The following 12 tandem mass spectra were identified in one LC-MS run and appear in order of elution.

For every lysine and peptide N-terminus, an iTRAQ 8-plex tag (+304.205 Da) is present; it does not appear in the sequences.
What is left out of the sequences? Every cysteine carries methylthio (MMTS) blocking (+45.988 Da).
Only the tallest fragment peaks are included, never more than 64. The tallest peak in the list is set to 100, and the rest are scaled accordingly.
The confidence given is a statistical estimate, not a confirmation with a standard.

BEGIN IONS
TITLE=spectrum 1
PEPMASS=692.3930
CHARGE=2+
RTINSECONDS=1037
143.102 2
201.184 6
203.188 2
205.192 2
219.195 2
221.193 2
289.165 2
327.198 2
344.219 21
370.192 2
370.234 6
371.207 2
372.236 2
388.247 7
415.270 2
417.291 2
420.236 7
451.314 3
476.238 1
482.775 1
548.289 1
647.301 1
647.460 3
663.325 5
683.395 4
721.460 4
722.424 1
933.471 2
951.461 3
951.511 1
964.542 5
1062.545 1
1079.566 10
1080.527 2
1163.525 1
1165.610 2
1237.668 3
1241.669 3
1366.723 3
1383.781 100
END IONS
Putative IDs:
1. DQDGGRK [probable, 90%]
From protein: Small ribosomal subunit protein eS19 (RPS19, P39019)
Position in protein: 116-122
Observed mass: 1382.771 Da
Fragment annotation: b1 at 420.236 | y1 at 451.314 | y6 2+ at 482.775 | b2 at 548.289 | b3 at 663.325 | parent-H2O 2+ at 683.395 | y4 at 721.460 | b6 at 933.471 | y6 at 964.542 | parent at 1383.781

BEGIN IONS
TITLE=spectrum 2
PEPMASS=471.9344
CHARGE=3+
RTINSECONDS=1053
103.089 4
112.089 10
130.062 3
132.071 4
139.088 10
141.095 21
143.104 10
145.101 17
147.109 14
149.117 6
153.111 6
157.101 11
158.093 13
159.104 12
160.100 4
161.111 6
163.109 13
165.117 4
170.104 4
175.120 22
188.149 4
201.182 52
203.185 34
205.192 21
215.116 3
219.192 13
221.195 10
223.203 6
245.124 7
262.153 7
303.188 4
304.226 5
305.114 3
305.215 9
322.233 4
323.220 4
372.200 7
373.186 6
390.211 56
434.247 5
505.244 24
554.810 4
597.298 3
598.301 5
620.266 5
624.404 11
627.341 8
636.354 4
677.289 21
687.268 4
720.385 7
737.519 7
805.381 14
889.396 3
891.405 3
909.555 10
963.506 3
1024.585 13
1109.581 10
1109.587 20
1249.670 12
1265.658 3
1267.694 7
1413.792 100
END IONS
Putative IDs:
1. KGDDQSR [confident, 99%]
From protein: T-complex protein 1 subunit gamma (CCT3, P49368)
Position in protein: 529-535
Observed mass: 1412.781 Da
Fragment annotation: Imm-R-NH3 at 112.089 | y1-NH3 at 158.093 | y1 at 175.120 | y2-NH3 at 245.124 | y2 at 262.153 | whole tag at 305.215 | y3-H2O at 372.200 | y3-NH3 at 373.186 | y3 at 390.211 | y4 at 505.244 | y5 at 620.266 | y6 at 677.289 | b1 at 737.519 | b3 at 909.555 | b4 at 1024.585 | parent at 1413.792

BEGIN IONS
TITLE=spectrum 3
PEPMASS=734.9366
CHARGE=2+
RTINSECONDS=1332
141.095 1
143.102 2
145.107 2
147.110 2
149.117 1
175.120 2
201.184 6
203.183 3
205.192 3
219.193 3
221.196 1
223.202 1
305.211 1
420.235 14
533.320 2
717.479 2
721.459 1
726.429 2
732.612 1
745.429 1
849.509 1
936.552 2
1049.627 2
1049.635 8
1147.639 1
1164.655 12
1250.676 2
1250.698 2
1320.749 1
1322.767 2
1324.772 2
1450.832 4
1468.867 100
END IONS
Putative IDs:
1. DISQNKR [confident, 99%]
Observed mass: 1467.859 Da
Fragment annotation: y1 at 175.120 | whole tag at 305.211 | b1 at 420.235 | b2 at 533.320 | y3 at 721.459 | parent-NH3 2+ at 726.429 | y4 at 849.509 | y5 at 936.552 | y6 at 1049.635 | parent at 1468.867

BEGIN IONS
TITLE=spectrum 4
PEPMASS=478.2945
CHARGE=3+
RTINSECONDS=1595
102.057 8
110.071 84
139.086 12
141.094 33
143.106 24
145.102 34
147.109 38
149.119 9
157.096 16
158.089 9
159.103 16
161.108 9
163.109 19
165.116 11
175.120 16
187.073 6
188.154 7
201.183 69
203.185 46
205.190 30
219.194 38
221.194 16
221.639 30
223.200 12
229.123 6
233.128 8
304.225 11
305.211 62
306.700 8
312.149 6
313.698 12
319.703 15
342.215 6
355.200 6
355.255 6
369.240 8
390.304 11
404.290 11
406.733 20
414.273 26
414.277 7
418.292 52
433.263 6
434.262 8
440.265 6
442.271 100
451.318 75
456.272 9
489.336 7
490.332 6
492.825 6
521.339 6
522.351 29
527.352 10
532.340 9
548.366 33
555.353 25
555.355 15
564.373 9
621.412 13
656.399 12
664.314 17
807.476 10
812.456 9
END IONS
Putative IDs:
1. HLAGEVAK [confident, 99%]
From protein: 26S proteasome non-ATPase regulatory subunit 2 (PSMD2, Q13200)
Position in protein: 161-168
Observed mass: 1431.862 Da
Fragment annotation: Imm-H at 110.071 | b1 2+ at 221.639 | whole tag at 305.211 | b3 2+ at 313.698 | b4 2+ at 342.215 | b5 2+ at 406.733 | a1 at 414.277 | b1 at 442.271 | y1 at 451.318 | b6 2+ at 456.272 | y2 at 522.351 | a2 at 527.352 | b2 at 555.355 | y3 at 621.412 | y5 at 807.476 | b5 at 812.456

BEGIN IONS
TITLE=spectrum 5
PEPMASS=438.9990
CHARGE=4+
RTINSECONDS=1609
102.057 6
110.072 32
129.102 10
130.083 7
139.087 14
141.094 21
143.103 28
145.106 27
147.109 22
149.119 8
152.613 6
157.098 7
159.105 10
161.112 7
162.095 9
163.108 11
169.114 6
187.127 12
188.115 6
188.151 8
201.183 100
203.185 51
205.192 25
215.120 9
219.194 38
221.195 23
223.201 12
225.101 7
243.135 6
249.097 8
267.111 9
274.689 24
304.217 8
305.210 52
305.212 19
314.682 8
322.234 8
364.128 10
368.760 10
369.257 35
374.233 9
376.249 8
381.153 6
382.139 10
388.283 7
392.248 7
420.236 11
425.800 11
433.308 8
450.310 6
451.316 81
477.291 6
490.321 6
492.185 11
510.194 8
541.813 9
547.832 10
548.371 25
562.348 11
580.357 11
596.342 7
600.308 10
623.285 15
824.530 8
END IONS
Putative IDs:
1. SKEEACK [probable, 85%]
2. other [unlikely, 15%]
From protein: Trifunctional purine biosynthetic protein adenosine-3 (GART, P22102)
Position in protein: 163-169
Observed mass: 1751.967 Da
Fragment annotation: whole tag at 305.210 | b1 at 392.248 | y1 at 451.316 | b3 2+ at 477.291 | b4 2+ at 541.813 | y2 at 600.308 | b2 at 824.530

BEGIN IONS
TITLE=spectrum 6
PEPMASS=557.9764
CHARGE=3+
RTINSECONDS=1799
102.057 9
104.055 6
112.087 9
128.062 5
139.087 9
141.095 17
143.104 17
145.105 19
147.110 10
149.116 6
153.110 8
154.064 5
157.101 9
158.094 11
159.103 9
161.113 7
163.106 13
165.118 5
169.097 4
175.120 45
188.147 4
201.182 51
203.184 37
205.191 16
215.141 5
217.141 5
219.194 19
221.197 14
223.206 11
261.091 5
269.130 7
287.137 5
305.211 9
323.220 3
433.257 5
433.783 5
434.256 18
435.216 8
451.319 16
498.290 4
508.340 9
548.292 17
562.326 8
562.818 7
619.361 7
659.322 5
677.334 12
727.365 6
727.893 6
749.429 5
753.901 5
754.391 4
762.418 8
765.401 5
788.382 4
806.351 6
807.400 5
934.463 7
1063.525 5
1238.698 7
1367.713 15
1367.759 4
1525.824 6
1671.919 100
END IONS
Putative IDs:
1. EKEELMER [confident, 99%]
Observed mass: 1670.907 Da
Fragment annotation: Imm-M at 104.055 | Imm-R-NH3 at 112.087 | y1-NH3 at 158.094 | y1 at 175.120 | y2-NH3 at 287.137 | whole tag at 305.211 | b2 2+ at 433.783 | b1 at 434.256 | y4 at 548.292 | b4 2+ at 562.818 | b5 2+ at 619.361 | y5-H2O at 659.322 | y5 at 677.334 | parent at 1671.919

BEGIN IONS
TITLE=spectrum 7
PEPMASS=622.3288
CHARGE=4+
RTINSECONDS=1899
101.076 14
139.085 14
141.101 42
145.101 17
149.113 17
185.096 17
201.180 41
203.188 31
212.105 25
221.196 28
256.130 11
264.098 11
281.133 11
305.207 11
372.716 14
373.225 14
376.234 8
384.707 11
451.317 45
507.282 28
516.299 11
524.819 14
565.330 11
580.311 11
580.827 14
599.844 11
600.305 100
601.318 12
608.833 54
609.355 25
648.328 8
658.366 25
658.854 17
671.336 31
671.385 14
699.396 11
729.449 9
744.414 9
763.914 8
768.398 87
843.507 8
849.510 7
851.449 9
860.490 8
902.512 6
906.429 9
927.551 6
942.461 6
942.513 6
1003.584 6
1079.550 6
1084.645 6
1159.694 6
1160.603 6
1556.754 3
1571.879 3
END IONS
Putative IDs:
1. RGPEVTSQGVQTSSPACK [confident, 99%]
From protein: Ataxin-2 (ATXN2, Q99700)
Position in protein: 876-893
Observed mass: 2485.286 Da
Fragment annotation: int SPA at 256.130 | b4 2+ at 372.716 | y4 2+ at 384.707 | y1 at 451.317 | b7-H2O 2+ at 507.282 | b7 2+ at 516.299 | b8 2+ at 580.311 | y2 at 600.305 | b9 2+ at 608.833 | b10 2+ at 658.366 | b12-H2O 2+ at 763.914 | y4 at 768.398 | b5 at 843.507 | b14-NH3 2+ at 851.449 | y6 at 942.461

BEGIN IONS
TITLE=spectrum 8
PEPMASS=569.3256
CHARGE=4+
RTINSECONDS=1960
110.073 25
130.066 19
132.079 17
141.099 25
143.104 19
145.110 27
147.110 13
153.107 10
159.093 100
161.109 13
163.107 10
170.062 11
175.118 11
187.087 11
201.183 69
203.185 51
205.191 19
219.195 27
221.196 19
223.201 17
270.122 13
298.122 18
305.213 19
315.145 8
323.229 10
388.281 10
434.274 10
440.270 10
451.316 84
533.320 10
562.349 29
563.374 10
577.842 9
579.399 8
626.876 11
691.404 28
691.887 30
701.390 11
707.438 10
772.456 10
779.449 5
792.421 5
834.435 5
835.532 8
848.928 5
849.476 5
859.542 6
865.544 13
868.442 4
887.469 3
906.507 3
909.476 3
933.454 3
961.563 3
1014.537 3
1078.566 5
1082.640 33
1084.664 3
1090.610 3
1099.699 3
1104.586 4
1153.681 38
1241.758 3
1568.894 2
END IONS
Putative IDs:
1. KESEAVEWQQK [confident, 98%]
From protein: Moesin (MSN, P26038)
Position in protein: 438-448
Observed mass: 2273.273 Da
Fragment annotation: Imm-W at 159.093 | whole tag at 305.213 | y1 at 451.316 | b4-NH3 2+ at 533.320 | y2-NH3 at 562.349 | b6 2+ at 626.876 | b7 2+ at 691.404 | y3 at 707.438 | b4 at 1082.640 | y6-NH3 at 1104.586 | b5 at 1153.681

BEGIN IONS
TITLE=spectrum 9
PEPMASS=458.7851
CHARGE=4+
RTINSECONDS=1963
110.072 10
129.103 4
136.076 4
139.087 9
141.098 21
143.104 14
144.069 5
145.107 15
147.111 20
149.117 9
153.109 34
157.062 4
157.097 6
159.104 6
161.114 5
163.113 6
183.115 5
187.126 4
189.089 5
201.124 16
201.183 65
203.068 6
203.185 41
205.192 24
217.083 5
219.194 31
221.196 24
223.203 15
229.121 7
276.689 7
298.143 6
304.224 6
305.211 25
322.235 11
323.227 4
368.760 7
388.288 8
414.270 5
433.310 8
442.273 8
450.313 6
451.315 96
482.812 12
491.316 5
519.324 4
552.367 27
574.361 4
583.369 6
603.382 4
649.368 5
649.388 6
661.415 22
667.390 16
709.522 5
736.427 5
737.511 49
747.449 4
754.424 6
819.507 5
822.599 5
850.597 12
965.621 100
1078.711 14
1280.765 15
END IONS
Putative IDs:
1. KLDLSDTK [confident, 99%]
Observed mass: 1831.111 Da
Fragment annotation: y2 2+ at 276.689 | whole tag at 305.211 | y1-H2O at 433.310 | y1 at 451.315 | y2 at 552.367 | b5-H2O 2+ at 574.361 | b5 2+ at 583.369 | y3-H2O at 649.388 | y3 at 667.390 | a1 at 709.522 | b1 at 737.511 | y4 at 754.424 | a2 at 822.599 | b2 at 850.597 | b3 at 965.621 | b4 at 1078.711 | b6 at 1280.765

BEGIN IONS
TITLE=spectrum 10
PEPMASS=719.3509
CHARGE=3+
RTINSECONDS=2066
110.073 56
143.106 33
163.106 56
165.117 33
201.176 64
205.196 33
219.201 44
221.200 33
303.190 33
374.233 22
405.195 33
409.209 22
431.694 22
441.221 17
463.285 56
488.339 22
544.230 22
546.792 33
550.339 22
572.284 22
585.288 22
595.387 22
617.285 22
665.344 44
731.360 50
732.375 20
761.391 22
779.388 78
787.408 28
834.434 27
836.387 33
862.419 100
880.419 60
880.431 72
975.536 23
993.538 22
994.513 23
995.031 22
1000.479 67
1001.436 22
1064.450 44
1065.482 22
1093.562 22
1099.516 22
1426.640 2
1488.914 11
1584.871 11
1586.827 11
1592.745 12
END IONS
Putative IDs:
1. SASDNTLVAM[+15.9949]DFSGHAGR [probable, 90%]
From protein: Growth factor receptor-bound protein 7 (GRB7, Q14451)
Position in protein: 366-383
Observed mass: 2155.031 Da
Fragment annotation: Imm-H at 110.073 | b2 at 463.285 | b4 at 665.344 | y7 at 731.360 | b5 at 779.388 | b6-H2O at 862.419 | b6 at 880.431 | y10 at 1064.450

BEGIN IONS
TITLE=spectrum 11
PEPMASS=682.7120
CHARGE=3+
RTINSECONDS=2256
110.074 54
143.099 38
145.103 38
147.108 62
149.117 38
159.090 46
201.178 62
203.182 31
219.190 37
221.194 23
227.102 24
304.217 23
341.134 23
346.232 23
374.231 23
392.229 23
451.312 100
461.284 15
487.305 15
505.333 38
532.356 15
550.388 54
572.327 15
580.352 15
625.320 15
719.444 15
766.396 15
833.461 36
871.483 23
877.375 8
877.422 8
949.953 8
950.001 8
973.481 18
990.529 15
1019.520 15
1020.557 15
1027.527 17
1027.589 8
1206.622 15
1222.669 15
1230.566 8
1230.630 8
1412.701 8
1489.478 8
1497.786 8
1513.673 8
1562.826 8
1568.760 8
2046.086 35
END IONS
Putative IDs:
1. SIVDNWPENHVK [probable, 90%]
From protein: NAD-dependent malic enzyme, mitochondrial (ME2, P23368)
Position in protein: 145-156
Observed mass: 2045.114 Da
Fragment annotation: Imm-H at 110.074 | Imm-W at 159.090 | y1 at 451.312 | b2 at 505.333 | y2 at 550.388 | b5 at 833.461 | y6 at 1027.589

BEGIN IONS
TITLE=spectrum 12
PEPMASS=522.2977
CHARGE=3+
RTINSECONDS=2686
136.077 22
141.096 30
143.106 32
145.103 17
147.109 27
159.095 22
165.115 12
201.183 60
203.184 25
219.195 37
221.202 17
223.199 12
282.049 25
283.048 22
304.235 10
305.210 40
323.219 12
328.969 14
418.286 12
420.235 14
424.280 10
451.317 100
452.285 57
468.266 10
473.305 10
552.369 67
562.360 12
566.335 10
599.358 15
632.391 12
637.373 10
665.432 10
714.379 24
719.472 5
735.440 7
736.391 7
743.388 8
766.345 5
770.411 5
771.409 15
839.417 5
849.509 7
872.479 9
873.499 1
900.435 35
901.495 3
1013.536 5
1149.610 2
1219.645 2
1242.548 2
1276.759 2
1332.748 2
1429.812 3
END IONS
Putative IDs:
1. FFDGELTK [confident, 99%]
From protein: Glucosamine-6-phosphate deaminase 1 (GNPDA1, P46926)
Position in protein: 173-180
Observed mass: 1563.871 Da
Fragment annotation: a1 at 424.280 | y1 at 451.317 | b1 at 452.285 | y2 at 552.369 | b2 at 599.358 | b3 at 714.379 | b4 at 771.409 | b5 at 900.435 | b6 at 1013.536

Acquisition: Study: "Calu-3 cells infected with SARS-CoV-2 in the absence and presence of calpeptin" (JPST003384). Taxon: Homo sapiens. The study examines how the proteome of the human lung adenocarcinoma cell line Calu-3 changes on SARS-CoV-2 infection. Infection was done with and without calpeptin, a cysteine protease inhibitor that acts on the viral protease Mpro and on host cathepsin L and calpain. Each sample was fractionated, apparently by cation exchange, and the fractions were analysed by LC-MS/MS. Sample details: strain: Calu-3; material: cells. Cleaved with trypsin. Which instrument? TripleTOF 5600.